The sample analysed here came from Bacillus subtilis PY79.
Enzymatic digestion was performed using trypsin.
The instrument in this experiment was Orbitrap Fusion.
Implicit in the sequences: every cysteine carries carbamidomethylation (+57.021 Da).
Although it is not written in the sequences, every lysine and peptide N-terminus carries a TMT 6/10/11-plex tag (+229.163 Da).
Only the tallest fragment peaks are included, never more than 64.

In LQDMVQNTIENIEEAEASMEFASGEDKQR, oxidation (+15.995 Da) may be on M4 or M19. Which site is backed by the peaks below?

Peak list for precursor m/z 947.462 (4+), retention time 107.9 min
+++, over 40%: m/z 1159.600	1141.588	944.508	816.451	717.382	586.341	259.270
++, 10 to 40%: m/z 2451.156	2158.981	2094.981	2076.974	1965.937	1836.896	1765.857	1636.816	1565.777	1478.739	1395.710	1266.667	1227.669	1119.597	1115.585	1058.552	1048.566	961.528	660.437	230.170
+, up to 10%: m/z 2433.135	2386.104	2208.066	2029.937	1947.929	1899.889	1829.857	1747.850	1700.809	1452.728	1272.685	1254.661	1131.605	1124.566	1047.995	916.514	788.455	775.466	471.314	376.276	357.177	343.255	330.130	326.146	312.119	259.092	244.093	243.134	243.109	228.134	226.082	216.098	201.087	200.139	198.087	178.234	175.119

Ion evidence (b4 at 717.382, b5 at 816.451 and b8 at 1159.600) fits M19, not M4. Site = M19; peptide = LQDMVQNTIENIEEAEASM[Oxidation]EFASGEDKQR.

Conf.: 0.99
Peak annotations:
mz,ion
816.451,b5
717.382,b4
944.508,b6
586.341,b3
1141.588,b8-H2O
1159.600,b8
660.437,y3
1836.896,y15-CH4SO
1058.552,b7
2094.981,y17-CH4SO
1636.816,y13-CH4SO
1565.777,y12-CH4SO
1965.937,y16-CH4SO
1266.667,y9
1765.857,y14-CH4SO
1119.597,y8
2158.981,y17
1478.739,y11-CH4SO
1395.710,y10
961.528,y6
1048.566,y7
2451.156,y20-CH4SO
230.170,cleaved tag
788.455,a5
2029.937,y16
244.093,int. QD
216.098,int. NT
1700.809,y13
357.177,int. IEN
1829.857,y14
471.314,b2
198.087,int. NT-H2O
2208.066,y18-CH4SO
175.119,y1
775.466,y4
916.514,a6
228.134,int. VQ
201.087,int. EA
200.139,int. VQ-CO
1272.685,b9
243.134,int. IE
243.109,int. QN
330.130,int. EEA
2386.104,y19
259.092,int. EE
312.119,int. EEA-H2O
343.255,b1
1131.605,a8